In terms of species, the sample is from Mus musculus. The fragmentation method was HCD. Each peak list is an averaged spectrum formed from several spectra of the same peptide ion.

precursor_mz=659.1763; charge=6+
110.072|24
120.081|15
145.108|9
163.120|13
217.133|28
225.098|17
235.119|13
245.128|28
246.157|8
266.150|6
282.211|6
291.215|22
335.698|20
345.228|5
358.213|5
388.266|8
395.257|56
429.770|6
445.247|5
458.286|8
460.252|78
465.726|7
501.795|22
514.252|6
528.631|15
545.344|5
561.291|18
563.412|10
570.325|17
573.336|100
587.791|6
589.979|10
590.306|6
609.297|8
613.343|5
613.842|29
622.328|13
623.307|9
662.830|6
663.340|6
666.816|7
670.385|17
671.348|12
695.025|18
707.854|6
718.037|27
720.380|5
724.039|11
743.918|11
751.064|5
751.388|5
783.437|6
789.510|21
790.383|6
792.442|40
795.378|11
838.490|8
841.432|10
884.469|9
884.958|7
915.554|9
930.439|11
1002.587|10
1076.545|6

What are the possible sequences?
{"[iTRAQ4plex]-TVDLPPAPHSRPPEEPFASVPFISHSGS[Phospho]PEK[iTRAQ4plex]K[iTRAQ4plex]": "98%"}

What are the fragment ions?
110.072 immonium H | 120.081 immonium F | 145.108 intact tag | 217.133 internal-PF-CO | 225.098 internal-HS | 235.119 internal-PH | 245.128 internal-PF | 246.157 b1 | 266.150 internal-PPA | 282.211 y2^2+ | 291.215 y1 | 345.228 b2 | 358.213 internal-PFI | 395.257 y4^2+ | 429.770 y5-H3PO4^2+ | 445.247 internal-PFIS | 460.252 b3 | 501.795 y7-H3PO4^2+ | 545.344 a4 | 561.291 y12^3+ | 563.412 y2 | 570.325 y8-H3PO4^2+ | 573.336 b4 | 589.979 b15^3+ | 590.306 b15^3+ 13C | 613.842 y9-H3PO4^2+ | 622.328 b16^3+ | 662.830 y9^2+ | 663.340 y9^2+ 13C | 670.385 b5 | 671.348 b17^3+ | 695.025 b18^3+ | 724.039 b19^3+ | 743.918 y11-H3PO4^2+ | 789.510 y4 | 792.442 y12-H3PO4^2+ | 841.432 y12^2+ | 884.469 b15^2+ | 884.958 b15^2+ 13C | 915.554 y6-H3PO4 | 1002.587 y7-H3PO4 | 1076.545 b19-H2O^2+

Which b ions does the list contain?
b1, b2, b3, b4, b5, b15, b16, b17, b18 and b19.

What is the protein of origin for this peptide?
BMP-2-inducible protein kinase (Bmp2k, Q91Z96), residues 649 to 680.

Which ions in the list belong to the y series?
y1, y2, y4, y9 and y12.

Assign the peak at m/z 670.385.
The peak at m/z 670.385 belongs to b5, i.e. the first 5 residues (TVDLP), charge 1+.